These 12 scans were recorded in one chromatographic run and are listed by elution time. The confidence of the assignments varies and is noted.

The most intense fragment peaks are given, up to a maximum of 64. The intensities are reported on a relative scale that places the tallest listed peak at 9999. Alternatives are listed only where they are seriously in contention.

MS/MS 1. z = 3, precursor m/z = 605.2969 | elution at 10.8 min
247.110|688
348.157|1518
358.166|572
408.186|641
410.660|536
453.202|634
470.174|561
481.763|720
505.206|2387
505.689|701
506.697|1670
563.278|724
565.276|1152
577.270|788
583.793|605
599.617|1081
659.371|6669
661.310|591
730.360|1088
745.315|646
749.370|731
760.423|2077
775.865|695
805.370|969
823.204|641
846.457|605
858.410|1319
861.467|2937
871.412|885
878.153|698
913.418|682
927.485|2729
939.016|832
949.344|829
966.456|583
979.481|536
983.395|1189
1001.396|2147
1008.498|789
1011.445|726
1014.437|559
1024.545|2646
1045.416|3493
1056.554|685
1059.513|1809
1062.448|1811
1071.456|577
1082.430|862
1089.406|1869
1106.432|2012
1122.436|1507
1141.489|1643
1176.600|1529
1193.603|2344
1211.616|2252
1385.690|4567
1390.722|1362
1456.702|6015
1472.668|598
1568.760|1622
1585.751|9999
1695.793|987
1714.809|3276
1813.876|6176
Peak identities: {"1585.751": "y14", "1813.876": "precursor", "1456.702": "y13", "1385.690": "y12", "1714.809": "y15", "927.485": "y8", "1568.760": "y14-NH3", "599.617": "precursor-NH3+++", "583.793": "b11-NH3++", "966.456": "b9-H2O", "358.166": "b3"}
Likeliest peptide: VEEATVEEPAKEEEPK - moderate

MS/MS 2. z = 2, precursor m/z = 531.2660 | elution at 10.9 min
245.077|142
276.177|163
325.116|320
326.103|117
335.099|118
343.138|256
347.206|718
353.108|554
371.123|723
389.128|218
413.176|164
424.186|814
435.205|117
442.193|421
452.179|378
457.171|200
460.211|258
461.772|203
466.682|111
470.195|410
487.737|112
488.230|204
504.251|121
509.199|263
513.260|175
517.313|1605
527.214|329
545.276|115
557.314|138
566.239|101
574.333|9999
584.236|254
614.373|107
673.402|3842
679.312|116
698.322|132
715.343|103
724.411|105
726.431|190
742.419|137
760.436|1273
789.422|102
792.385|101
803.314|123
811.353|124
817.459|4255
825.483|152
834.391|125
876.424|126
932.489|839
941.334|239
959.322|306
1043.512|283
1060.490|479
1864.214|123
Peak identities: {"574.333": "y6", "817.459": "y9", "673.402": "y7", "517.313": "y5", "760.436": "y8", "932.489": "y10", "371.123": "b4-H2O", "347.206": "y3", "470.195": "b5-H2O", "527.214": "b6-H2O", "584.236": "b7-H2O", "389.128": "b4", "245.077": "b2", "557.314": "y6-NH3", "742.419": "y8-H2O"}
Likeliest peptide: EDGSVGGIATR - very strong
Mods: none
Elemental formula: C42H72N14O18
Explained intensity: 75%
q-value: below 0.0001

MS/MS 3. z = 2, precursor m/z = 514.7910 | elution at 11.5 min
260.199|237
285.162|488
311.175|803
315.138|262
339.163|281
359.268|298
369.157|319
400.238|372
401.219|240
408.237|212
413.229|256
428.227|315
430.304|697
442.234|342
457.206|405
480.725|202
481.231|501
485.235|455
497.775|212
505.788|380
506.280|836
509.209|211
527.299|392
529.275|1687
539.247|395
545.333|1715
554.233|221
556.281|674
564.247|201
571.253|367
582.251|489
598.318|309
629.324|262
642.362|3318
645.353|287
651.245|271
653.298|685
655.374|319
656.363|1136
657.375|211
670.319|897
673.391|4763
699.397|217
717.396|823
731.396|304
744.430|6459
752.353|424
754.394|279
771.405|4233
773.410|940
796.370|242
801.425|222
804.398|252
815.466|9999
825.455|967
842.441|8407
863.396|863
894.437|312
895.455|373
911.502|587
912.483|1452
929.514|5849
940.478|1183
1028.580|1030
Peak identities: {"815.466": "y8", "744.430": "y7", "929.514": "y9", "673.391": "y6", "545.333": "y5", "912.483": "y9-NH3", "656.363": "y6-NH3", "1028.580": "precursor", "670.319": "b7", "506.280": "precursor-NH3++", "430.304": "y4", "653.298": "b7-NH3", "911.502": "y9-H2O", "582.251": "b6-NH3", "505.788": "precursor-H2O++", "359.268": "y3", "260.199": "y2", "408.237": "y8++"}
Likeliest peptide: VNAAQDAVIK - very strong
Mods: none
Elemental formula: C44H77N13O15
Explained intensity: 52%
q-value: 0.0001

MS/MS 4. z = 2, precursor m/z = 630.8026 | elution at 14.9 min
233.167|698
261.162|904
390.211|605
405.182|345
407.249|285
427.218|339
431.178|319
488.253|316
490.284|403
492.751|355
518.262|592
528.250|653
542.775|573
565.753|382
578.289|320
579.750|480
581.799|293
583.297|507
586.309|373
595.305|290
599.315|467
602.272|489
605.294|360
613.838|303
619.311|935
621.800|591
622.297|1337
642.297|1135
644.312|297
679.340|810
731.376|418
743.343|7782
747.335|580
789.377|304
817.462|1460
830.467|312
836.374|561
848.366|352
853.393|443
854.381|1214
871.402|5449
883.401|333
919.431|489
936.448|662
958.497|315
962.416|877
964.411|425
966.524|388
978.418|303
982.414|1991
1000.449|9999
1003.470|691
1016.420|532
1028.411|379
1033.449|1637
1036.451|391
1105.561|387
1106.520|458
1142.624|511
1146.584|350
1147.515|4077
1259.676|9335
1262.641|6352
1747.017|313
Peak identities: {"1000.449": "y8", "743.343": "y6", "871.402": "y7", "1147.515": "y9", "622.297": "precursor-NH3++", "854.381": "y7-NH3", "642.297": "y5", "619.311": "b5", "261.162": "b2", "679.340": "y6-CH4SO", "233.167": "a2", "936.448": "y8-CH4SO", "528.250": "y4", "390.211": "b3", "518.262": "b4", "621.800": "precursor-H2O++", "853.393": "y7-H2O", "565.753": "y9-NH3++", "405.182": "FEQ internal"}
Likeliest peptide: LFEQTNYM(ox)AK - very strong
Mods: oxidation on M8
Elemental formula: C56H85N13O18S
Explained intensity: 51%
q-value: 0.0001

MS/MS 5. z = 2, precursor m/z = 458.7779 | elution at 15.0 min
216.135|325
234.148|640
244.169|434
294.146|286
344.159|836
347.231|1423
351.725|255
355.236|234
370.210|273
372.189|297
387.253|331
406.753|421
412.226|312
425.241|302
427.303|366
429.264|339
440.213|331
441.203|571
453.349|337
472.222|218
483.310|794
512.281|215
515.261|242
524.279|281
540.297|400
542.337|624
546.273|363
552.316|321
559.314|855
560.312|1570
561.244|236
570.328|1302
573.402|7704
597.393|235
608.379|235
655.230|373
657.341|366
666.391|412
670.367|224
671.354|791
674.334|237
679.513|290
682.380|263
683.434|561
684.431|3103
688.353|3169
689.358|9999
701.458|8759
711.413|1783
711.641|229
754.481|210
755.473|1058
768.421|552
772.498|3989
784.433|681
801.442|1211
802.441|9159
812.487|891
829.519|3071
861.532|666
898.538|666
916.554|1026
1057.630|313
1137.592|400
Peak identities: {"701.458": "y6", "573.402": "y5", "772.498": "y7", "684.431": "y6-NH3", "829.519": "y8", "347.231": "y3", "570.328": "b6", "755.473": "y7-NH3", "916.554": "precursor", "812.487": "y8-NH3", "344.159": "b4", "234.148": "y2", "542.337": "a6", "406.753": "y8-NH3++", "666.391": "b7-NH3", "440.213": "b5-NH3", "216.135": "y2-H2O", "552.316": "b6-H2O", "370.210": "GAQI internal", "355.236": "QII internal", "754.481": "y7-H2O"}
Likeliest peptide: SGAQIILSK - very strong
Mods: none
Elemental formula: C40H73N11O13
Explained intensity: 47%
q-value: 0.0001
Looks chimeric with: LLEESVPK [z=2] - y2 244.169, y5 559.314, y6 688.353, b7 768.421, y7 801.442

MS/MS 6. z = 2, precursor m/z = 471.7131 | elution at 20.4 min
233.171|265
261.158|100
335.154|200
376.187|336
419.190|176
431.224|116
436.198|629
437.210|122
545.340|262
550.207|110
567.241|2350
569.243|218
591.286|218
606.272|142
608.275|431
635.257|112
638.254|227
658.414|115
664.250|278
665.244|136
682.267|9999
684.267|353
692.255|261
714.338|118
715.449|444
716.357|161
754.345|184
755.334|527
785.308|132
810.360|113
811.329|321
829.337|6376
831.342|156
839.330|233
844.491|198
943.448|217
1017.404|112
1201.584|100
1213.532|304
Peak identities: {"682.267": "y5", "829.337": "y6", "567.241": "y4", "436.198": "y3", "608.275": "b5", "376.187": "b3", "811.329": "y6-H2O", "664.250": "y5-H2O", "335.154": "y2", "665.244": "y5-NH3", "550.207": "y4-NH3", "261.158": "b2"}
Likeliest peptide: LFDMTC(cam)R - very strong
Mods: carbamidomethylation on C6
Elemental formula: C39H63N11O12S2
Explained intensity: 79%
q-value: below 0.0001
Source protein: Proteasome subunit alpha type-3 (AM587_10014140, W2GAZ9)

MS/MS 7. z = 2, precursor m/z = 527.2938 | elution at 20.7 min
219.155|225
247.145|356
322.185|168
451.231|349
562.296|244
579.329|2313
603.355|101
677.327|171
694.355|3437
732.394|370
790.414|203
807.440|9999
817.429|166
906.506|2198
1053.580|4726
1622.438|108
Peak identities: {"807.440": "y6", "1053.580": "precursor", "694.355": "y5", "579.329": "y4", "906.506": "y7", "732.394": "b6", "247.145": "b2", "451.231": "y3", "562.296": "y4-NH3", "790.414": "y6-NH3", "677.327": "y5-NH3", "322.185": "y2", "603.355": "b5"}
Likeliest peptide: FVLDKEFR - very strong
Mods: none
Elemental formula: C50H76N12O13
Explained intensity: 98%
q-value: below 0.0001

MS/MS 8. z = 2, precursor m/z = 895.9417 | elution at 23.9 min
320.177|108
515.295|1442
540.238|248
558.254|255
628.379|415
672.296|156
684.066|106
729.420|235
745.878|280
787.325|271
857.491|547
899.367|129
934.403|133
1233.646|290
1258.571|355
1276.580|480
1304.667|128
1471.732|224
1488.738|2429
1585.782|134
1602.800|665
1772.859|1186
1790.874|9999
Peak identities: {"1790.874": "precursor", "1488.738": "y14", "515.295": "y5", "1602.800": "y15", "857.491": "y8", "1276.580": "b12", "628.379": "y6", "1258.571": "b12-H2O", "1233.646": "y11", "787.325": "b8", "558.254": "b6", "540.238": "b6-H2O", "729.420": "y7", "1471.732": "y14-NH3", "672.296": "b7", "1585.782": "y15-NH3", "934.403": "b9", "1304.667": "y12"}
Likeliest peptide: TSNPSANDFQTLPVGSR - very strong
Mods: none
Elemental formula: C75H119N23O28
Explained intensity: 91%
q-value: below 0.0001

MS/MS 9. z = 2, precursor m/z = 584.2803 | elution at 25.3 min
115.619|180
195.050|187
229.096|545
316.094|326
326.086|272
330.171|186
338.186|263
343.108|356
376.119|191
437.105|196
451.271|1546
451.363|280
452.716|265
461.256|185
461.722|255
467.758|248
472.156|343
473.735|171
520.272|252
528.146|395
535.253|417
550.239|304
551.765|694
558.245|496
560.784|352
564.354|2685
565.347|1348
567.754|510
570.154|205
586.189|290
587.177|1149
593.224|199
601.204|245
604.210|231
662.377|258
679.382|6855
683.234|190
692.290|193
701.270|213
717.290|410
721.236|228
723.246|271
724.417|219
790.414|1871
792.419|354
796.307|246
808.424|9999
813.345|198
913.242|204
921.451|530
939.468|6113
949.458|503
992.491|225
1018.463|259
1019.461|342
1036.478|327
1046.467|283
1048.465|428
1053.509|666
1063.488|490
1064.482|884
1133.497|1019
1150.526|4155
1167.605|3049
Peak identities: {"808.424": "y6", "679.382": "y5", "939.468": "y7", "564.354": "y4", "790.414": "y6-H2O", "451.271": "y3", "587.177": "b5-NH3", "1053.509": "y8", "229.096": "b2", "921.451": "y7-H2O", "717.290": "b6", "343.108": "b3-NH3", "472.156": "b4-NH3", "1036.478": "y8-NH3", "586.189": "b5-H2O", "338.186": "y2", "461.722": "y7-NH3++", "604.210": "b5", "813.345": "b7-NH3", "376.119": "MED internal"}
Likeliest peptide: NNMEDILYR - very strong
Mods: none
Elemental formula: C49H78N14O17S
Explained intensity: 61%
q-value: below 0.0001

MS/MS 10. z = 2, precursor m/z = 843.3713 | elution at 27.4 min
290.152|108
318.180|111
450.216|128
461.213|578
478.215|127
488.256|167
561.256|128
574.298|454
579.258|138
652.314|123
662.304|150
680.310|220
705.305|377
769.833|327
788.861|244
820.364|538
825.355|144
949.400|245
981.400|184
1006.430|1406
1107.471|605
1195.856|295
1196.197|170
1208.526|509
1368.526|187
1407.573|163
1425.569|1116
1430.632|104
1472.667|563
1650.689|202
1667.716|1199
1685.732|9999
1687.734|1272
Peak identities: {"1685.732": "precursor", "1006.430": "y9", "1425.569": "y13", "1107.471": "y10", "461.213": "y4", "820.364": "y7", "1208.526": "y11", "574.298": "y5", "769.833": "y14++", "949.400": "y8", "680.310": "b6", "1368.526": "y12", "981.400": "b9", "1407.573": "y13-H2O", "662.304": "b6-H2O", "579.258": "b5", "450.216": "a4", "561.256": "b5-H2O", "478.215": "b4", "652.314": "a6", "318.180": "b3"}
Likeliest peptide: FLGC(cam)TTGEDMLGNDR - very strong
Mods: carbamidomethylation on C4
Elemental formula: C68H108N20O26S2
Explained intensity: 78%
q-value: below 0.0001

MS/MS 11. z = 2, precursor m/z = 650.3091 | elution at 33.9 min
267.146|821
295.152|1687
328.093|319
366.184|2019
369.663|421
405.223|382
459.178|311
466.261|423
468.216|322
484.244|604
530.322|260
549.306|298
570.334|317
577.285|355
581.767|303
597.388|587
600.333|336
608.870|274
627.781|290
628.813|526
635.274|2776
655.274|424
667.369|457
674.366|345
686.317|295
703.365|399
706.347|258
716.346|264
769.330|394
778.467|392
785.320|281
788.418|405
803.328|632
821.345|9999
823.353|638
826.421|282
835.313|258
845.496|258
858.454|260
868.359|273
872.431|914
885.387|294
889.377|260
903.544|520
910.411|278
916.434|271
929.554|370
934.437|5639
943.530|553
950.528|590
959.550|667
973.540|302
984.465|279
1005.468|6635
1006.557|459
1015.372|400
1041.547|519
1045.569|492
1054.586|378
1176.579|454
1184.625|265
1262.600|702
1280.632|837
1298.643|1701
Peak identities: {"821.345": "y6", "1005.468": "y8", "934.437": "y7", "635.274": "y5", "366.184": "b3", "295.152": "b2", "267.146": "a2", "803.328": "y6-H2O", "916.434": "y7-H2O"}
Likeliest peptide: FFAIWDDTER - strong
Mods: none
Elemental formula: C61H82N14O18
Explained intensity: 57%
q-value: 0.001

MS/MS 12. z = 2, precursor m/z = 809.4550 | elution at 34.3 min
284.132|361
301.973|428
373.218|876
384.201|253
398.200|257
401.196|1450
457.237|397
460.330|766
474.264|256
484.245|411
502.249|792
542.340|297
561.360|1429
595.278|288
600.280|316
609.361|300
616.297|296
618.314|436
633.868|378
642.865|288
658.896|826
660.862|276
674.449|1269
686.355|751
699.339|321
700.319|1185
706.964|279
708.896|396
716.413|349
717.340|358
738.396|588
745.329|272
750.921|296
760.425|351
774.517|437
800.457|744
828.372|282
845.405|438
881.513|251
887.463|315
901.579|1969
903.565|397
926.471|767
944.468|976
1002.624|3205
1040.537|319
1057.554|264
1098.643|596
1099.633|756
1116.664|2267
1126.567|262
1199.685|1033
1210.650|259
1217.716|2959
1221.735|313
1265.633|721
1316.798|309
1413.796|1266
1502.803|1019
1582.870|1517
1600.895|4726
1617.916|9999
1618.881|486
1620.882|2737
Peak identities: {"1617.916": "precursor", "1002.624": "y9", "1217.716": "y11", "1116.664": "y10", "901.579": "y8", "401.196": "b4", "561.360": "y5", "674.449": "y6", "1413.796": "y13-H2O", "700.319": "b7-NH3", "1199.685": "y11-H2O", "944.468": "b9", "658.896": "y12++", "502.249": "b5", "926.471": "b9-H2O", "1099.633": "y10-NH3", "800.457": "precursor-H2O++", "1098.643": "y10-H2O", "845.405": "b8", "484.245": "b5-H2O", "717.340": "b7", "716.413": "y13++", "699.339": "b7-H2O", "1040.537": "b10-NH3", "1316.798": "y12", "609.361": "y11++", "750.921": "y14-H2O++", "616.297": "b6", "828.372": "b8-NH3", "1057.554": "b10"}
Likeliest peptide: VSDVTNTQVLTSLLK - very strong
Mods: none
Elemental formula: C70H124N18O25
Explained intensity: 63%
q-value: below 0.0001

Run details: The sample analysed here came from Phytophthora nicotianae. Proteolytic enzyme: trypsin. Instrument for these spectra: timsTOF Pro.